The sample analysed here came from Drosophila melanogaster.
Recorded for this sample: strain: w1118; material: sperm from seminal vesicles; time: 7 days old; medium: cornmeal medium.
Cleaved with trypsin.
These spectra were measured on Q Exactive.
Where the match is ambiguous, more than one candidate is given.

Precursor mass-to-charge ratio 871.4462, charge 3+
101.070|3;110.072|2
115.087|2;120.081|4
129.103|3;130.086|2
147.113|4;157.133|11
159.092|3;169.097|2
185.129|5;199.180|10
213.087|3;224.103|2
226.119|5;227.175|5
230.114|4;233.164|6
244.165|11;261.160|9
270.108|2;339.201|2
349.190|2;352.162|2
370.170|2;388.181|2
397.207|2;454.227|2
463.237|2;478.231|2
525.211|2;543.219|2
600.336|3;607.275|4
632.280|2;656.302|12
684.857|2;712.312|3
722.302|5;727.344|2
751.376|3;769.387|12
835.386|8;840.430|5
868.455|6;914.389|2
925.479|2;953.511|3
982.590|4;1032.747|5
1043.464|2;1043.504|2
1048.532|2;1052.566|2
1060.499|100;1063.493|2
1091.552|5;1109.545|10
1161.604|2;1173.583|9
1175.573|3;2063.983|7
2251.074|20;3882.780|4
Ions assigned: y9 = 1060.499, internal PDGSWI = 656.302, a2 = 157.133, internal II-CO = 199.180, y10 = 1173.583, y7 = 835.386, b2 = 185.129, internal II = 227.175, b8 = 840.430, internal PQ = 226.119, y6 = 722.302, internal TQ = 230.114, y5 = 607.275, y1 = 147.113, y1-H2O = 129.103, b9 = 953.511, Q immonium = 101.070, W immonium = 159.092, internal PD = 213.087, internal PQLDEE = 712.312, b7 = 727.344, y1-NH3 = 130.086, y9-NH3 = 1043.464, y4 = 478.231, internal PDGSW = 543.219, b5 = 454.227, internal PDG = 270.108, b4 = 397.207, b10 = 1052.566, y3 = 349.190, internal QLP = 339.201, internal GTTQ = 388.181
Ranking:
* ALPDGSWIIVGTTQLPQLDEEMAK 99%
Mods: none | Elemental formula: C116H186N28O38S | Monoisotopic mass: 2611.3204 Da | Precursor mass error: -1.4 ppm | Share of listed intensity explained: 62% | Cleavages seen: 15 of 23 | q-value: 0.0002 | Protein: MIP05510p (CG12973, Q9VP43) | Taxon: Drosophila melanogaster